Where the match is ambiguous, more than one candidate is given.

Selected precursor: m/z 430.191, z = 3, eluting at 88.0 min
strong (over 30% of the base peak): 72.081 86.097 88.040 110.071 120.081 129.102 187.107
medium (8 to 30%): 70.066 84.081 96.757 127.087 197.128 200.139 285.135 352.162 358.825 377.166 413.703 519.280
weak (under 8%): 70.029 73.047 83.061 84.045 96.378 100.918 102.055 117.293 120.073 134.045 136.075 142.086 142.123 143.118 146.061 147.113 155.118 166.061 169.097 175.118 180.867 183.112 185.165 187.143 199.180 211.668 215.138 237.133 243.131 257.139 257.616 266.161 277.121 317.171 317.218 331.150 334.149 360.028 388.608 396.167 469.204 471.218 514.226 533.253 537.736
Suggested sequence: DVHFEFHKDD
Confidence in the match: 99%
Other possibilities: none
Theoretical neutral mass: 1287.5520 Da; Cleavages seen: 6 of 9; From protein: 40S ribosomal protein S7 (TRIADDRAFT_63335, B3S2P5); Residues: 182-191; Precursor neutral mass: 1287.551 Da; Residues the ladder does not order: D1-V2, F4-E5, K8-D9
Ions assigned: 72.081 = imm V; 84.045 = imm E-H2O; 84.081 = imm K-NH3; 88.040 = a1; 102.055 = imm E; 110.071 = imm H; 120.081 = imm F; 134.045 = y1; 187.107 = a2; 237.133 = internal VH; 257.139 = internal HF-CO; 257.616 = y4 2+; 266.161 = internal HK; 285.135 = internal HF; 331.150 = y5 2+; 334.149 = b3-H2O; 352.162 = b3; 358.825 = y8 3+; 377.166 = y3; 469.204 = y7 2+; 514.226 = y4; 537.736 = y8 2+

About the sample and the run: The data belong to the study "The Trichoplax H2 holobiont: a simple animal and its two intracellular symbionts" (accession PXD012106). Taxon: Trichoplax sp. H2. Conditions of this sample: material: whole animals. Digestion enzyme: trypsin. Instrument used: Q Exactive. Fragmentation used: HCD.